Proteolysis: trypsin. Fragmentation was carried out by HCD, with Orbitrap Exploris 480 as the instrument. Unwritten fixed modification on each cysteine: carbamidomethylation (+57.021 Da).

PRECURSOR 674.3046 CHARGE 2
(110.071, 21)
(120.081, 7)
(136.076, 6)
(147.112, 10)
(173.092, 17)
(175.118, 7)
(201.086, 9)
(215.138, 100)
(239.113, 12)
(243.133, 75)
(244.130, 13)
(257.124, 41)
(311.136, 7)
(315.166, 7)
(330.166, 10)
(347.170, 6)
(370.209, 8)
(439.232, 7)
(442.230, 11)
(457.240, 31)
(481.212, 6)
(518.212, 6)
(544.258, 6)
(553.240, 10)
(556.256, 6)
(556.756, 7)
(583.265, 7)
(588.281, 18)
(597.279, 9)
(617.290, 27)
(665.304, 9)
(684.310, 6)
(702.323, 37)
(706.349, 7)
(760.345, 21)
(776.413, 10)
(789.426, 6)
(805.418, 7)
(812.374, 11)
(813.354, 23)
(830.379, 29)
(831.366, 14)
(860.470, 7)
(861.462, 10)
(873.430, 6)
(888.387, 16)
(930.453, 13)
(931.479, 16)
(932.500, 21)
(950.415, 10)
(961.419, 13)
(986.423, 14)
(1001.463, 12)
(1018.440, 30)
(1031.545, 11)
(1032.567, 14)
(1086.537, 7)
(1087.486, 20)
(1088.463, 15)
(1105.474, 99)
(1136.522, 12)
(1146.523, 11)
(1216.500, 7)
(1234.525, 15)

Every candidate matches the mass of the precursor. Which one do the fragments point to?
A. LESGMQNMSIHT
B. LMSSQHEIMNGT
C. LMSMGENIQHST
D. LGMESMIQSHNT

A = LESGMQNMSIHT. Matched fragment ions of the b and y series: 14 for A, 3 for B, 1 for C and 2 for D.

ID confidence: almost certain, 99%
Fragment matches: 110.071 is H immonium, 215.138 is a2, 239.113 is y2-H2O, 243.133 is b2, 257.124 is y2, 330.166 is b3, 370.209 is y3, 439.232 is y4-H2O, 457.240 is y4, 481.212 is y8^2, 553.240 is y10^2, 588.281 is y5, 665.304 is p-H2O^2, 684.310 is y6-H2O, 702.323 is y6, 812.374 is y7-H2O, 813.354 is y7-NH3, 830.379 is y7, 961.419 is y8, 1018.440 is y9, 1105.474 is y10, 1216.500 is y11-H2O, 1234.525 is y11